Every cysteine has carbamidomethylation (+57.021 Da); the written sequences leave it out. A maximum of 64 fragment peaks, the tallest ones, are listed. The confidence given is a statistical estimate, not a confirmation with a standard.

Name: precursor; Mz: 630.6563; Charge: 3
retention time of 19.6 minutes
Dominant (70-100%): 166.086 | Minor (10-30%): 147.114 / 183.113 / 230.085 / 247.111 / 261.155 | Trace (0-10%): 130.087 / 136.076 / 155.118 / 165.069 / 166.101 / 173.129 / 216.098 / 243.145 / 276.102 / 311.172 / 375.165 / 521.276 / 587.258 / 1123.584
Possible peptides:
- VM[Oxidation]QSLGAPRPTTNPYNK (very likely)
Mods: oxidation on M2
Formula: C81H132N24O26S
Calculated monoisotopic mass: 1888.9465 Da
Error: +0.3 ppm
Observed mass: 1888.947 Da
Labelled peaks:
247.11: b2
261.16: y2
183.11: b2-CH4SO
147.11: y1
521.28: y4
136.08: Y immonium
130.09: y1-NH3
375.17: b3
311.17: b3-CH4SO
243.15: y2-H2O

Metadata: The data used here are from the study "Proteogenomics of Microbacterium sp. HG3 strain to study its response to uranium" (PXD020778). Material from Microbacterium sp. was analysed. Sample conditions: strain: HG3. The peptides result from digestion with trypsin. The data come from Q Exactive HF.